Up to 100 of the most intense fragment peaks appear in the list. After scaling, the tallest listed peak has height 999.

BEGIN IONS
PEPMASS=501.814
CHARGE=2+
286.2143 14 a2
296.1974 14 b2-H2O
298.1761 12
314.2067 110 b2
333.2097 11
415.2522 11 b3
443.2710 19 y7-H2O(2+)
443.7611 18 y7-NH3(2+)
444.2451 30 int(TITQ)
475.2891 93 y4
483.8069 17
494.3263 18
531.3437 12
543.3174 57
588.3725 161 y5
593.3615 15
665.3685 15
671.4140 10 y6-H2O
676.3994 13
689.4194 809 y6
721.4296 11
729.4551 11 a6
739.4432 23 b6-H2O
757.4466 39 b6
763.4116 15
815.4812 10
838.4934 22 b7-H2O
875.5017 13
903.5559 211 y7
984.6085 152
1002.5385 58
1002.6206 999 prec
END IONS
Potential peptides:
- VK(hib)TITQVK - 90%
PTMs: hydroxyisobutyrylation on K2
Calculated monoisotopic mass: 1001.6121 Da
Intensity explained: 86%
Cleavages seen: 5 of 7
Neutral mass: 1001.613 Da

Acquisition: Sample organism: Mus musculus. Recorded for this sample: material: kidney. Digested with trypsin. The instrument was timsTOF Pro. Fragment peaks have been charge-reduced to 1+ wherever their charge could be determined.